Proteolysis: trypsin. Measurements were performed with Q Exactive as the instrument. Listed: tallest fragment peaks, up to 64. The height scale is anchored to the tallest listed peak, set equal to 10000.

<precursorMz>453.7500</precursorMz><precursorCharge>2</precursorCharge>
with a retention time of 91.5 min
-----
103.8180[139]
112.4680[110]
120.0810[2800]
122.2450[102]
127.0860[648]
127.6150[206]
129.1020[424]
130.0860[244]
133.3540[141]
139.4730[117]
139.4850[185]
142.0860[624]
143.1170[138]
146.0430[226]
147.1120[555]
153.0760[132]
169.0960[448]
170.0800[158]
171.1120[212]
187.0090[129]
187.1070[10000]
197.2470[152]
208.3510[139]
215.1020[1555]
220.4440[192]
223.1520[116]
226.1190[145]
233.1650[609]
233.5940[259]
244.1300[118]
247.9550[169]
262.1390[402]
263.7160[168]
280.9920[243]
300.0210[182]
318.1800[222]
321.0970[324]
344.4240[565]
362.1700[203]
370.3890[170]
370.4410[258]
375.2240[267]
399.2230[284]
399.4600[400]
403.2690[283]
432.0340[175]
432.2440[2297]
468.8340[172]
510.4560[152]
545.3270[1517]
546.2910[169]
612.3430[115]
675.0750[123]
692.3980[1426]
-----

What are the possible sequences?
DVFLGLDK (prob. 99%)

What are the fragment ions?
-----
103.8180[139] unassigned
112.4680[110] unassigned
120.0810[2800] imm F
122.2450[102] unassigned
127.0860[648] unassigned
127.6150[206] unassigned
129.1020[424] y1-H2O+
130.0860[244] y1-NH3+
133.3540[141] unassigned
139.4730[117] unassigned
139.4850[185] unassigned
142.0860[624] unassigned
143.1170[138] int. LG-CO
146.0430[226] unassigned
147.1120[555] y1+
153.0760[132] unassigned
169.0960[448] unassigned
170.0800[158] unassigned
171.1120[212] int. LG
187.0090[129] unassigned
187.1070[10000] a2+
197.2470[152] unassigned
208.3510[139] unassigned
215.1020[1555] b2+
220.4440[192] unassigned
223.1520[116] unassigned
226.1190[145] unassigned
233.1650[609] unassigned
233.5940[259] unassigned
244.1300[118] y2-H2O+
247.9550[169] unassigned
262.1390[402] y2+
263.7160[168] unassigned
280.9920[243] unassigned
300.0210[182] unassigned
318.1800[222] int. FLG
321.0970[324] unassigned
344.4240[565] unassigned
362.1700[203] b3+
370.3890[170] unassigned
370.4410[258] unassigned
375.2240[267] y3+
399.2230[284] int. LGLD
399.4600[400] unassigned
403.2690[283] unassigned
432.0340[175] unassigned
432.2440[2297] y4+
468.8340[172] unassigned
510.4560[152] unassigned
545.3270[1517] y5+
546.2910[169] unassigned
612.3430[115] unassigned
675.0750[123] unassigned
692.3980[1426] y6+
-----

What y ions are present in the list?
y1, y2, y3, y4, y5 and y6.